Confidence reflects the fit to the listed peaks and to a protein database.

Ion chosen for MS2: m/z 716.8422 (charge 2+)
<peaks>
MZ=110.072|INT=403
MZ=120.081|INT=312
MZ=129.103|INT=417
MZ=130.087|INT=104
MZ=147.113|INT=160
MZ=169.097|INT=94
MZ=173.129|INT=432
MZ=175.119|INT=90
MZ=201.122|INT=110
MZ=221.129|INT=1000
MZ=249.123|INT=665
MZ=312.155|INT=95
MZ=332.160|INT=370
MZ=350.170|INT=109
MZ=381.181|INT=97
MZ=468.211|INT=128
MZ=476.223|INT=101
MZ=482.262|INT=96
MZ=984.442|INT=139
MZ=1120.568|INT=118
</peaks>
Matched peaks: 147.113 = y1 +K, 381.181 = y3 +SM(ox), 468.211 = y4 +S, 984.442 = y8, 249.123 = b2 +TF, 350.170 = b3 +T, 129.103 = y1-H2O, 130.087 = y1-NH3, 1120.568 = y10-CH4SO, 332.160 = b3-H2O, 221.129 = a2, 173.129 = internal-TV-CO, 201.122 = internal-TV, 120.081 = immonium F
Call: TFTVQTTWSSM(ox)K
ID confidence: 99%
Mods: oxidation on M11; Share of listed intensity explained: 83%; Bond coverage: 6 of 11; Source protein: Kinesin-like protein KIF14 (KIF14, Q15058); Protein positions: 1078-1089; Order not fixed by the main ion series: T1-F2, Q5-W8, S10-M11

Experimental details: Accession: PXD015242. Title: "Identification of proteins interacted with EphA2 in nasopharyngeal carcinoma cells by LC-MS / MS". Sample source (organism): Homo sapiens. Experimental condition: strain: 5-8F nasopharyngeal carcinoma cell line; material: cell lysate; health: nasopharyngeal carcinoma; extract: anti-EphA2 co-immunoprecipitate, SDS-PAGE in-gel tryptic digest. Protein cleavage by trypsin. The instrument was Q Exactive, and the fragmentation method was HCD.